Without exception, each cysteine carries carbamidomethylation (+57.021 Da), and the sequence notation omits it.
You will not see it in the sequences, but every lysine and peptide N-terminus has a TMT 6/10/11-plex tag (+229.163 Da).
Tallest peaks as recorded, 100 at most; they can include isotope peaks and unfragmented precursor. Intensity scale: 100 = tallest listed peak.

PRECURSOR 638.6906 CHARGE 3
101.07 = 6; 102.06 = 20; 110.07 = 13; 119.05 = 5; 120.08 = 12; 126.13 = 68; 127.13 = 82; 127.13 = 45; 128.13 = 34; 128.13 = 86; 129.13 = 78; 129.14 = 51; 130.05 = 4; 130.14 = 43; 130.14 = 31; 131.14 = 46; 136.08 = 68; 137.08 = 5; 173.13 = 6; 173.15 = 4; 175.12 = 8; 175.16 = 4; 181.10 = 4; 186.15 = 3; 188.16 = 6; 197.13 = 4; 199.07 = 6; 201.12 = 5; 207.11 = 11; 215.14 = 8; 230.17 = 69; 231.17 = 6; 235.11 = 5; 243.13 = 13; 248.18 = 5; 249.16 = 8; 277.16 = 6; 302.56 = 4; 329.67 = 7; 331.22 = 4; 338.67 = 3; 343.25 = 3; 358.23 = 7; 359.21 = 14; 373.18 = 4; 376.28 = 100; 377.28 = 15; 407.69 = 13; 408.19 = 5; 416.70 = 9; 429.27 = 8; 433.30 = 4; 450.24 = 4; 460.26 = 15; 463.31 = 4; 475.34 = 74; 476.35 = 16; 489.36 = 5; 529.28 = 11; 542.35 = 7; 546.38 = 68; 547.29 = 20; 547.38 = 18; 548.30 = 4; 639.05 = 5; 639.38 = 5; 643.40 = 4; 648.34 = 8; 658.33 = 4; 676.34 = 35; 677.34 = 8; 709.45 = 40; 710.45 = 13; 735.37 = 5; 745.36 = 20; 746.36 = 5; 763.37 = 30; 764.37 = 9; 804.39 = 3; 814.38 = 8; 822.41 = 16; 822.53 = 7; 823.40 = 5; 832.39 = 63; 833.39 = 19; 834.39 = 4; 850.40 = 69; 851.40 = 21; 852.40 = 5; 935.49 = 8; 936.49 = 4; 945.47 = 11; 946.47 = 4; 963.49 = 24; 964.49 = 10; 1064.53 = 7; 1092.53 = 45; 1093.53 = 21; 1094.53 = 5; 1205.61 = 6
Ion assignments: 376.28 = y1 | 128.13 = reporter ion | 127.13 = reporter ion | 129.13 = reporter ion | 475.34 = y2 | 850.40 = b6 | 230.17 = whole tag | 546.38 = y3 | 136.08 = immonium Y | 126.13 = reporter ion | 832.39 = b6-H2O | 129.14 = reporter ion | 131.14 = reporter ion | 127.13 = reporter ion | 1092.53 = b8 | 130.14 = reporter ion | 709.45 = y4 | 676.34 = b4 | 128.13 = reporter ion | 130.14 = reporter ion | 763.37 = b5 | 963.49 = b7 | 1093.53 = b8 isotope | 851.40 = b6 isotope | 547.29 = b3 | 745.36 = b5-H2O | 102.06 = immonium E | 833.39 = b6-H2O isotope | 547.38 = y3 isotope | 476.35 = y2 isotope | 822.41 = a6 | 377.28 = y1 isotope | 460.26 = b2 | 359.21 = b1 | 243.13 = internal LE | 710.45 = y4 isotope | 529.28 = b3-H2O | 207.11 = internal YA-CO | 945.47 = b7-H2O | 964.49 = b7 isotope | 764.37 = b5 isotope | 249.16 = internal LY-CO | 215.14 = internal LE-CO | 648.34 = a4 | 677.34 = b4 isotope | 935.49 = a7 | 1064.53 = a8 | 822.53 = y5 | 1205.61 = b9 | 173.13 = internal SL-CO | 277.16 = internal LY | 231.17 = whole tag isotope | 235.11 = internal YA | 746.36 = b5-H2O isotope | 735.37 = a5 | 201.12 = internal SL | 1094.53 = b8 2nd isotope | 823.40 = a6 isotope | 852.40 = b6 2nd isotope | 137.08 = immonium Y isotope | 548.30 = b3 isotope | 946.47 = b7-H2O isotope | 658.33 = b4-H2O | 834.39 = b6-H2O 2nd isotope | 936.49 = a7 isotope | 331.22 = a1
Peptide: ETSESSLELYAVK
Match confidence: 99%
Mods: only the fixed ones | Elemental formula: C79[13C]8H142N16[15N]2O29 | Share of listed intensity explained: 90% | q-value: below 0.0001 | Protein: Titin (Ttn, A2ASS6) | Position in protein: 5145-5157 | Organism: Mus musculus | Measured neutral mass: 1913.050 Da | Residues whose order the peaks leave open: none

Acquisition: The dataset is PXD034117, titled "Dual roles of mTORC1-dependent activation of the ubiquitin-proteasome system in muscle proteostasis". The biological source of the sample is Mus musculus. Gastrocnemius or tibialis anterior lysed in SDC, trypsin digested, TMT 10-plex labeled, high-pH fractionated into 12 fractions; nanoLC (EASY-nLC 1000, C18, 90 min gradient) on Q Exactive HF, HCD. The sample: material: skeletal muscle. Digest: trypsin. Spectra were acquired on Q Exactive HF.